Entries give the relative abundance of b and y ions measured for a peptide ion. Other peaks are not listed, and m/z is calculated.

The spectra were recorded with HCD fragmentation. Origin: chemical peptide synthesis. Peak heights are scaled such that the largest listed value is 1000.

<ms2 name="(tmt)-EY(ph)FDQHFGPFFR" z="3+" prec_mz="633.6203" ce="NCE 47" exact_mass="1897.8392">
<MZ>175.119 322.187 359.213 469.256 566.309 602.242 623.330 749.311 770.398 864.338 907.457 992.396</MZ>
<int>740 130 810 50 220 610 730 240 530 1000 40 220</int>
<ion>"y1" "y2" "b1" "y3" "y4" "b2" "y5" "b3" "y6" "b4" "y7" "b5"</ion>
</ms2>

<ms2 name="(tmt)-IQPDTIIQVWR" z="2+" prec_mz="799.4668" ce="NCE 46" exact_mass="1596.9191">
<MZ>175.119 343.254 361.198 460.267 471.313 568.366 588.325 683.393 701.409 784.440 814.493 897.524 915.541 1010.608 1030.568 1127.621 1138.667 1255.679</MZ>
<int>770 1000 250 130 850 10 110 480 110 490 60 240 330 60 40 110 20 20</int>
<ion>"y1" "b1" "y2" "y3" "b2" "b3" "y4" "b4" "y5" "b5" "y6" "b6" "y7" "b7" "y8" "y9" "b8" "y10"</ion>
</ms2>

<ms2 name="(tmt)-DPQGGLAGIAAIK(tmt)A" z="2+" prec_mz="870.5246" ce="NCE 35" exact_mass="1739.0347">
<MZ>345.197 442.250 447.313 560.397 570.308 627.330 631.434 684.351 698.430 702.471 797.435 815.555 826.001 868.473 872.577 925.494 943.614 1038.578 1056.698 1109.615 1113.719 1170.741 1180.652 1293.736 1298.799 1395.852</MZ>
<int>1000 30 330 170 90 70 160 150 100 240 130 40 250 150 240 190 150 120 50 110 40 140 150 70 40 270</int>
<ion>"b1" "b2" "y2" "y3" "b3" "b4" "y4" "b5" "y13^2" "y5" "b6" "y6" "b13^2" "b7" "y7" "b8" "y8" "b9" "y9" "b10" "y10" "y11" "b11" "b12" "y12" "y13"</ion>
</ms2>

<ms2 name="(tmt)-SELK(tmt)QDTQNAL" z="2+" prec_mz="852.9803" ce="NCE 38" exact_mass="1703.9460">
<MZ>132.102 203.139 317.202 446.245 522.826 559.329 580.340 630.361 630.864 694.883 751.914 787.433 916.587 1146.632 1159.672 1259.716 1260.720 1388.758</MZ>
<int>30 30 120 230 100 110 1000 30 150 300 560 130 30 40 90 20 40 20</int>
<ion>"y1" "y2" "b1" "b2" "b5^2" "b3" "b6^2" "y9^2" "b7^2" "y10^2" "b9^2" "b10^2" "b4" "y8" "b6" "y9" "b7" "y10"</ion>
</ms2>

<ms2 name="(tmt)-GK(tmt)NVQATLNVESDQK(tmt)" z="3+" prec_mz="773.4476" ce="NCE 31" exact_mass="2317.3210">
<MZ>322.728 376.276 379.750 429.284 467.756 493.313 504.334 524.777 528.832 579.356 581.319 619.361 635.898 692.919 706.393 742.453 758.492 806.975 835.436 850.491 857.561 908.004 934.504 972.034 985.620 1048.547 1056.657 1157.704 1161.631 1262.679 1270.788 1333.716 1384.831 1461.775 1483.900</MZ>
<int>10 180 50 150 10 410 530 10 410 760 10 170 570 1000 480 540 30 380 650 70 50 270 240 40 70 380 70 60 120 90 50 70 40 30 10</int>
<ion>"b2^2" "y1" "b3^2" "b4^2" "y6^2" "b5^2" "y2" "y7^2" "b6^2" "b7^2" "y8^2" "y3" "b8^2" "b9^2" "y4" "b10^2" "b3" "b11^2" "y5" "b12^2" "b4" "b13^2" "y6" "b14^2" "b5" "y7" "b6" "b7" "y8" "y9" "b8" "y10" "b9" "y11" "b10"</ion>
</ms2>

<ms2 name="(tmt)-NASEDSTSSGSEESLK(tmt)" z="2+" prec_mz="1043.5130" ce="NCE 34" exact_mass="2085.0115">
<MZ>344.213 376.276 415.250 489.360 502.282 576.392 631.325 705.434 746.352 833.384 834.477 921.509 934.432 978.531 1065.562 1108.496 1152.595 1165.517 1252.549 1253.642 1340.674 1381.592 1455.701 1510.634 1742.813</MZ>
<int>320 570 280 140 120 390 250 210 1000 190 90 50 150 160 140 80 200 100 80 90 590 110 130 80 60</int>
<ion>"b1" "y1" "b2" "y2" "b3" "y3" "b4" "y4" "b5" "b6" "y5" "y6" "b7" "y7" "y8" "b9" "y9" "b10" "b11" "y10" "y11" "b12" "y12" "b13" "y15"</ion>
</ms2>